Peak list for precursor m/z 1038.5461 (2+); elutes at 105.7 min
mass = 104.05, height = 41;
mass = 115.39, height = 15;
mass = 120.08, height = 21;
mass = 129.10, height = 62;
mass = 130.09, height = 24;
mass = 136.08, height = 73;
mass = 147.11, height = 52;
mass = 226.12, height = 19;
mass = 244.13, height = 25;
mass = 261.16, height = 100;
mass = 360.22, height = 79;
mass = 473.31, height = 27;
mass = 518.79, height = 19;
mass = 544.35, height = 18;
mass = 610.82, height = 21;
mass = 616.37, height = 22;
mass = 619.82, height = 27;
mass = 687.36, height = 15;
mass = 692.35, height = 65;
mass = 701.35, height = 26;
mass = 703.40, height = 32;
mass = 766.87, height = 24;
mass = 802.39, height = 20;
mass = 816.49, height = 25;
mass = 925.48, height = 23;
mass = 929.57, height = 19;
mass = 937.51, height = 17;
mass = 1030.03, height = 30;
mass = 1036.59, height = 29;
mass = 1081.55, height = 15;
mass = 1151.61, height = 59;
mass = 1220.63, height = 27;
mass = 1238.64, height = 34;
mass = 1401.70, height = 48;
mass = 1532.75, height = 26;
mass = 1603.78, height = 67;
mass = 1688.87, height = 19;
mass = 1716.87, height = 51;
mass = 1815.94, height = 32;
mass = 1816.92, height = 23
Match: [Gln->pyro-Glu]-QVETIRNLVDSYMAIVNK (prob. 0.99)
Modifications: cyclisation to pyroglutamate on the N-terminus; Chemical formula: C91H150N24O29S; Theoretical neutral mass: 2075.0721 Da; Mass error: +2.7 ppm; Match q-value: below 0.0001; Organism: Mus musculus
Fragment assignments:
immonium M	104.05
y1-H2O	129.10
y1-NH3	130.09
immonium Y	136.08
y1	147.11
y2-NH3	244.13
y2	261.16
y3	360.22
y4	473.31
b9++	518.79
y5	544.35
b11-H2O++	610.82
b11++	619.82
b12-H2O++	692.35
b12++	701.35
b13++	766.87
b14++	802.39
y8	925.48
b8	937.51
precursor-NH3++	1030.03
b9	1036.59
b10	1151.61
b11-H2O	1220.63
b11	1238.64
b12	1401.70
b13	1532.75
b14	1603.78
a15	1688.87
b15	1716.87
b16	1815.94

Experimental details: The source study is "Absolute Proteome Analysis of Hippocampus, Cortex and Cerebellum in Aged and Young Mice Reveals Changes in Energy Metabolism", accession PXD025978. The sample is from Mus musculus. Recorded for this sample: strain: C57BL/10J; extract: SDS lysate, MED FASP LysC and trypsin digest. Proteins were cut into peptides with trypsin. The mass spectrometer used was Q Exactive HF, with HCD as the fragmentation method.